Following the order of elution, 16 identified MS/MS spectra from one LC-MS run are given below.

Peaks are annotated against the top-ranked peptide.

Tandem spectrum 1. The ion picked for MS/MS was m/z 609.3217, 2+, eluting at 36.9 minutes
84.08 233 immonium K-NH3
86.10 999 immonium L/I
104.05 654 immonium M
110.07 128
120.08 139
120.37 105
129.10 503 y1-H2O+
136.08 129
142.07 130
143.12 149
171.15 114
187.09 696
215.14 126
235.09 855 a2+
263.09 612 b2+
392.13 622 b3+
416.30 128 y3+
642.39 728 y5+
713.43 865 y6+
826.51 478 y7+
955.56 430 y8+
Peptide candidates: {"MMEIAPELRK": "almost certain, 99%"}
Calculated monoisotopic mass: 1216.6308 Da; Matched intensity: 81%; Bonds covered: 5 of 9; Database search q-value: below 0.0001

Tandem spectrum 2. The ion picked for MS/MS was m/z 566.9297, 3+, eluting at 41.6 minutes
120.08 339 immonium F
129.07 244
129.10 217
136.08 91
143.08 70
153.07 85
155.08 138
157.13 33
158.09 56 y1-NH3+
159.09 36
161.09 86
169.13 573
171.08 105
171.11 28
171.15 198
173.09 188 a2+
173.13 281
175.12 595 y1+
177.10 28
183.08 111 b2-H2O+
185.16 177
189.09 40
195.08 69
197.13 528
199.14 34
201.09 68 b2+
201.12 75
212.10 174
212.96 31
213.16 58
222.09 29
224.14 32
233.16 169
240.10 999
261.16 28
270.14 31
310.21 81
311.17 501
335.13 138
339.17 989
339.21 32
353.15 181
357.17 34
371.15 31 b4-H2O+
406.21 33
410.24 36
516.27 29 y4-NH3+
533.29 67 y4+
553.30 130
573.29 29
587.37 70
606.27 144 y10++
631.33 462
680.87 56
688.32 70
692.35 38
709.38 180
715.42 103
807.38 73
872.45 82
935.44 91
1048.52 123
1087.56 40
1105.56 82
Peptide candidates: {"EASTVFSDEAEAMRR": "highly likely, 90%"}
Calculated monoisotopic mass: 1697.7679 Da; Matched intensity: 16%; Bonds covered: 4 of 14; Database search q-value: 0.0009

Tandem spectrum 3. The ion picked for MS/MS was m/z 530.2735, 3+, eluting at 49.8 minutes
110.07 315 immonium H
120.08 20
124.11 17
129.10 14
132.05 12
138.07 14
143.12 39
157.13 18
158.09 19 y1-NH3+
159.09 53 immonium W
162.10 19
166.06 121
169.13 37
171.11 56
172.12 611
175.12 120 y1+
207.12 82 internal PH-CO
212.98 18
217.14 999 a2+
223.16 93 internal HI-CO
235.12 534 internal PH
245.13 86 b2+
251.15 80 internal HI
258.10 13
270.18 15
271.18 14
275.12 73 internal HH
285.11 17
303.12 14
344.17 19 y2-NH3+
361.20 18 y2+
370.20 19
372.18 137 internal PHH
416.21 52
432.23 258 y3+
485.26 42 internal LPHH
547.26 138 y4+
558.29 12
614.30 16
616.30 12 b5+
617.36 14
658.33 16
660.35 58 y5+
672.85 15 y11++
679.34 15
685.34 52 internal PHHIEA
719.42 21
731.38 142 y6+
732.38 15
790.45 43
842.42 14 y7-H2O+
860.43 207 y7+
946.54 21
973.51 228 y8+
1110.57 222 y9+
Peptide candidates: {"MLPHHIEALDAWR": "almost certain, 99%"}
Calculated monoisotopic mass: 1587.7980 Da; Matched intensity: 75%; Bonds covered: 10 of 12; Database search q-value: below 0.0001

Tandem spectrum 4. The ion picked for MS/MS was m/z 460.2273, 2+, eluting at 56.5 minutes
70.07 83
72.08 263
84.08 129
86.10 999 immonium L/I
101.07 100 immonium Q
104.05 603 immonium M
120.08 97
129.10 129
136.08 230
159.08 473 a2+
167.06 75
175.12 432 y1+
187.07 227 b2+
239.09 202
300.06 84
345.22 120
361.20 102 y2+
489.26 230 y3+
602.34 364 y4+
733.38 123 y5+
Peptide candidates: {"DAMLQWR": "almost certain, 99%"}
Calculated monoisotopic mass: 918.4382 Da; Matched intensity: 72%; Bonds covered: 5 of 6; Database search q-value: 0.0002

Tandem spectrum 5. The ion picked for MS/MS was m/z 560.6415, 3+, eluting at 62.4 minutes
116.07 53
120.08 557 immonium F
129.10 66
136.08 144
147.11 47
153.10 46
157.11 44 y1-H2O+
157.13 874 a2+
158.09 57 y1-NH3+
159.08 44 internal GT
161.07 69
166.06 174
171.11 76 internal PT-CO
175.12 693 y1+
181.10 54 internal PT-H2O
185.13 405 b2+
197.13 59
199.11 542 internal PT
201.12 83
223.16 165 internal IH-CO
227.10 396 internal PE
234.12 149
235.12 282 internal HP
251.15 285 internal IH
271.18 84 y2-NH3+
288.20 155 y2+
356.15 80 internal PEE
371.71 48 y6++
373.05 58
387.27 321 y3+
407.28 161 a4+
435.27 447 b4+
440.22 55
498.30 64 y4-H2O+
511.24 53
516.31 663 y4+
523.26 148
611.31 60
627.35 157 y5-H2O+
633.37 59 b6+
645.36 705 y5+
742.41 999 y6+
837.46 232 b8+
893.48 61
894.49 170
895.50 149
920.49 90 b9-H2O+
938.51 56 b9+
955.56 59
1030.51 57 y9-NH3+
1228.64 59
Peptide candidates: {"ALIHPTFGTPEEVLR": "almost certain, 99%"}
Calculated monoisotopic mass: 1678.9043 Da; Matched intensity: 83%; Bonds covered: 10 of 14; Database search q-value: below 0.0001

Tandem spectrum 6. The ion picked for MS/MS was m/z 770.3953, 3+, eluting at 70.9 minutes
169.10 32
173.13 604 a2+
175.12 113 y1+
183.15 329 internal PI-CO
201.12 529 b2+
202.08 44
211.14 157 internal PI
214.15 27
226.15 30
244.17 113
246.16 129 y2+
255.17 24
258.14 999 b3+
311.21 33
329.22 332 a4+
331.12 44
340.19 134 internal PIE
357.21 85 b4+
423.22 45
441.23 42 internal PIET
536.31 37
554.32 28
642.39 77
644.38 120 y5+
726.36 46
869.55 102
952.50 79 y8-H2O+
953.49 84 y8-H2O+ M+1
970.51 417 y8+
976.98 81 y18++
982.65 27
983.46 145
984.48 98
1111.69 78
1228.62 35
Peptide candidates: {"SLGVPIETIGDAADPNDLREAR": "highly likely, 90%"}
Calculated monoisotopic mass: 2308.1659 Da; Matched intensity: 80%; Bonds covered: 7 of 21; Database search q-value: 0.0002

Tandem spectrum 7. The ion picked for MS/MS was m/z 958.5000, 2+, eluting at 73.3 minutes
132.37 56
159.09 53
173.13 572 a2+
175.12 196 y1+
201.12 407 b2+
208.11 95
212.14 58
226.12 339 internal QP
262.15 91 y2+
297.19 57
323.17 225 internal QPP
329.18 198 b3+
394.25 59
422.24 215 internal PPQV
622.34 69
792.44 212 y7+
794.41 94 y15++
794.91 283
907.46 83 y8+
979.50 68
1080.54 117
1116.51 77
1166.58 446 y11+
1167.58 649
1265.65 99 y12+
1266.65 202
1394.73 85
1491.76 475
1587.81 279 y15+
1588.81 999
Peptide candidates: {"SLQPPQVSTADAVFNVSR": "almost certain, 99%"}
Calculated monoisotopic mass: 1914.9799 Da; Matched intensity: 50%; Bonds covered: 8 of 17; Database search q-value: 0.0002

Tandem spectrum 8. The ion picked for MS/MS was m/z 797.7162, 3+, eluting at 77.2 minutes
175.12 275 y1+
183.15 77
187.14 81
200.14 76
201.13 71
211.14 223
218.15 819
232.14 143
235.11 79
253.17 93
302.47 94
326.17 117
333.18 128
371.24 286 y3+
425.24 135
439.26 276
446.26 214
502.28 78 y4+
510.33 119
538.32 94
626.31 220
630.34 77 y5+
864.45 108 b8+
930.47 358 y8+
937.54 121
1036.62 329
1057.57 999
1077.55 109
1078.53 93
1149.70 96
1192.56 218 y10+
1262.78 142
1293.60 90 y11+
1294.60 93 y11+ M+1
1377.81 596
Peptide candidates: {"ERHEALGASFTDFGGWQMPVR": "highly likely, 90%"}
Calculated monoisotopic mass: 2390.1226 Da; Matched intensity: 22%; Bonds covered: 8 of 20; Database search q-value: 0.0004

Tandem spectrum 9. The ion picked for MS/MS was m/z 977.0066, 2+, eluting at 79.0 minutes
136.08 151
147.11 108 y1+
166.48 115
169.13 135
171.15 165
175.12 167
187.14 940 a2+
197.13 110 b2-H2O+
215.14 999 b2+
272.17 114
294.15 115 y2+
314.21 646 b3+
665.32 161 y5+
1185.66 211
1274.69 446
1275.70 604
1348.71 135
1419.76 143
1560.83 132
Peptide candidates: {"TIVVNNSSLNFVELEM[Oxidation]K": "highly likely, 90%"}
Calculated monoisotopic mass: 1951.9925 Da; Matched intensity: 55%; Bonds covered: 5 of 16; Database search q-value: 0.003

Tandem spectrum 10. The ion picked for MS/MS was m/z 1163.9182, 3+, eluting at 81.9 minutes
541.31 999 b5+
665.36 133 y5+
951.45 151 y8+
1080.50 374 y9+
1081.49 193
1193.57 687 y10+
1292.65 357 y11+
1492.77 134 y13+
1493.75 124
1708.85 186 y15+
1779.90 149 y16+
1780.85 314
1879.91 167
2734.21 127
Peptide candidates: {"RPSTVAGAEGRDEWVVASESLVLENGDYEVVR": "highly likely, 90%"}
Calculated monoisotopic mass: 3488.7172 Da; Matched intensity: 77%; Bonds covered: 9 of 31; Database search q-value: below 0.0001

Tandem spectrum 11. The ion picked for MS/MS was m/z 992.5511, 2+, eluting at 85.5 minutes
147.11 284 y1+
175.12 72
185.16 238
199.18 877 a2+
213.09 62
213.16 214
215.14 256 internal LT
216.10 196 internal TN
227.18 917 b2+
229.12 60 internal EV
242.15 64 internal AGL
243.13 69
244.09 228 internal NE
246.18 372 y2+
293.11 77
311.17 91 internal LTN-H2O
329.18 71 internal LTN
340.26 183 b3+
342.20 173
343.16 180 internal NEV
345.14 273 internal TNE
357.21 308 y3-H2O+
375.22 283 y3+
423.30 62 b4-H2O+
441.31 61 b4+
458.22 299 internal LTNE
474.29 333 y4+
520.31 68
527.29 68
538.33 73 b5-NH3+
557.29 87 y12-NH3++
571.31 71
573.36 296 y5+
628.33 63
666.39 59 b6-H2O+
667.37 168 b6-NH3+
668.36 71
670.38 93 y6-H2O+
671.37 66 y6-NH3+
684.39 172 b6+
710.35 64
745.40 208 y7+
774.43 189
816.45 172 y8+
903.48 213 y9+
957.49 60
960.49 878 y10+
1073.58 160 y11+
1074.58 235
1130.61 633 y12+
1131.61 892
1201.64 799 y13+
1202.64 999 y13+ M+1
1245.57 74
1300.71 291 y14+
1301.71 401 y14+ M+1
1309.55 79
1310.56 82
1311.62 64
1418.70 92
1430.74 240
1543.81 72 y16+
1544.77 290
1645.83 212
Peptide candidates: {"LILTNEVAGLGSAGDVVEVK": "almost certain, 99%"}
Calculated monoisotopic mass: 1983.0888 Da; Matched intensity: 75%; Bonds covered: 16 of 19; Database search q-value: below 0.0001

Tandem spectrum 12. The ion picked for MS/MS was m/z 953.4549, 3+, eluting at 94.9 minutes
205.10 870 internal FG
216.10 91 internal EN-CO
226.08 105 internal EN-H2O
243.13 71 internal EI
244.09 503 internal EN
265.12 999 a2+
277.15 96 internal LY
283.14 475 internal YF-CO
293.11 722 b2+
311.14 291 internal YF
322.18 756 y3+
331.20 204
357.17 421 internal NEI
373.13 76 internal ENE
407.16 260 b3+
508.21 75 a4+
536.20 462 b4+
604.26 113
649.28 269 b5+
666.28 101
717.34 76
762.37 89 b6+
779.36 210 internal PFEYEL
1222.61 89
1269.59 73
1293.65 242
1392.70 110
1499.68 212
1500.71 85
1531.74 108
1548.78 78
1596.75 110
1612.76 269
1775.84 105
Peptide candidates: {"YENEILPM[Oxidation]AQRPHPFEYELYFGV": "highly likely, 90%"}
Calculated monoisotopic mass: 2857.3422 Da; Matched intensity: 78%; Bonds covered: 6 of 22; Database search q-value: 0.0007

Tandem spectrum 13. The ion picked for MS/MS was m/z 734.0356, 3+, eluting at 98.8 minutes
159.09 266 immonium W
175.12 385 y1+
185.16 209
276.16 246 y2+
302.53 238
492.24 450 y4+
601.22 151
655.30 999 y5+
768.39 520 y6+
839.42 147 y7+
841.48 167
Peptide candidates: {"AKWIAETFLDDAALYSETR": "highly likely, 90%"}
Calculated monoisotopic mass: 2199.0848 Da; Matched intensity: 80%; Bonds covered: 6 of 18; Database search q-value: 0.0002

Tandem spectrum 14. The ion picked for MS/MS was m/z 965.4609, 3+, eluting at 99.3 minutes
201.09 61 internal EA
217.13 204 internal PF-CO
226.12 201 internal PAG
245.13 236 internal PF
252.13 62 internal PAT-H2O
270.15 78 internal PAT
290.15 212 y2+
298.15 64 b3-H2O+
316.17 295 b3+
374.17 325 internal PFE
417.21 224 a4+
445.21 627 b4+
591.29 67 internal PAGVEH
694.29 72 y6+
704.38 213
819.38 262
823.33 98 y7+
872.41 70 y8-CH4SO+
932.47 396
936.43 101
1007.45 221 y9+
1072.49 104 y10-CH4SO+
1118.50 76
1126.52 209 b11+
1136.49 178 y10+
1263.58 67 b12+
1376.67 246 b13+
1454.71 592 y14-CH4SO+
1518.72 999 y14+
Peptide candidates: {"APFEPMPAGVEHIPATIEALEAAM[Oxidation]DDR": "highly likely, 90%"}
Calculated monoisotopic mass: 2893.3626 Da; Matched intensity: 84%; Bonds covered: 10 of 26; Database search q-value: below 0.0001

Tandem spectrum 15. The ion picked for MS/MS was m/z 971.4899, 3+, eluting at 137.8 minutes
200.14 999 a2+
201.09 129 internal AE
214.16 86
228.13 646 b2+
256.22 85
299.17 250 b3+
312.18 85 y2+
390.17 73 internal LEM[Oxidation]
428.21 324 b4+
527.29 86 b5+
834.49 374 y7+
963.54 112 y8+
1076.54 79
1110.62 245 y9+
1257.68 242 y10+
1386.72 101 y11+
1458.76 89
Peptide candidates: {"NIAEVLEM[Oxidation]PIEEAAEFFEPIQAIHR": "highly likely, 90%"}
Calculated monoisotopic mass: 2911.4426 Da; Matched intensity: 92%; Bonds covered: 10 of 24; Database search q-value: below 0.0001

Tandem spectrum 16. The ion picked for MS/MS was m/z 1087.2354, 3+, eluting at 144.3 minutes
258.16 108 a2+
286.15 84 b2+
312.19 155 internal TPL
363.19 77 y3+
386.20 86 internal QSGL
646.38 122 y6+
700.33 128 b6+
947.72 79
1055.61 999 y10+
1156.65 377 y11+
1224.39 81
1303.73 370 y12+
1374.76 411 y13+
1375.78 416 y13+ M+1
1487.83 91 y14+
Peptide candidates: {"WVEDGLTDTLEQSGLGAIAFTPLAQGLLTDK": "highly likely, 90%"}
Calculated monoisotopic mass: 3258.6660 Da; Matched intensity: 96%; Bonds covered: 9 of 30; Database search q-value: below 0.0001

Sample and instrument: Material from Microbacterium sp. was analysed. Sample details: strain: HG3. Proteins were digested with trypsin. The peptides were measured on Q Exactive HF.